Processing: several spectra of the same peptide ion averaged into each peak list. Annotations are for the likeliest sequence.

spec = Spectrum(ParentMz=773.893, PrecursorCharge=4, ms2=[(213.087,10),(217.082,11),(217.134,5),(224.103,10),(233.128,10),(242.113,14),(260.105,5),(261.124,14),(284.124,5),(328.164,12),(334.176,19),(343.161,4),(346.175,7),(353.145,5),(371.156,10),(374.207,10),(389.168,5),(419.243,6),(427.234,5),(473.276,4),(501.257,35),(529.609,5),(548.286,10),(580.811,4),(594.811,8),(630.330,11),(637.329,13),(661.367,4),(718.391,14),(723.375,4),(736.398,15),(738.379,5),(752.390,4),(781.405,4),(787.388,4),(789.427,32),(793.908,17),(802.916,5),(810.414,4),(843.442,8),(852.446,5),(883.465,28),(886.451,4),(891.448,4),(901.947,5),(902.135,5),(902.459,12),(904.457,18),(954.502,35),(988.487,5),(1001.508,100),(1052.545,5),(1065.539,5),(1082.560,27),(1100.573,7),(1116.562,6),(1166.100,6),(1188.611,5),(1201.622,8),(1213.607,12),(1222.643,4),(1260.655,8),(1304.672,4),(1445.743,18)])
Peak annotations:
213.087	internal-PD
217.082	internal-SE
233.128	internal-PY-CO
242.113	b3-H2O
261.124	internal-PY
284.124	internal-PDA
328.164	internal-PFT-H2O
346.175	internal-PFT
371.156	b4-H2O
374.207	internal-PYL
389.168	b4
419.243	y3
473.276	internal-PYLV
501.257	y9^2+
548.286	y4
661.367	y5
718.391	y6
723.375	y13^2+
789.427	y7
886.451	y8-H2O
891.448	y17^2+
902.135	y25^3+
902.459	y25^3+ isotope
904.457	y8
1001.508	y9
1082.560	y10-H2O
1100.573	y10
1116.562	y21^2+
1166.100	y22^2+
1201.622	y11
1222.643	y23^2+
1445.743	y13
Best candidate: ATSEPYLVEAHIGAHAPFTVPDAGLEMLR
Match confidence: 0.99
Lower-ranked matches: none
Modified residues: none
Elemental formula: C139H214N36O42S
Explained intensity: 61%
Bond coverage: 15 of 28
From protein: Putative aminohydrolase SsnA (ssnA, Q46812)
Stretches of unproven order: A1-E4, P5-Y6, E9-I12, G13-A16, P17-F18, M27-R29

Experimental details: Sample origin: Escherichia coli. Ions fragmented via HCD.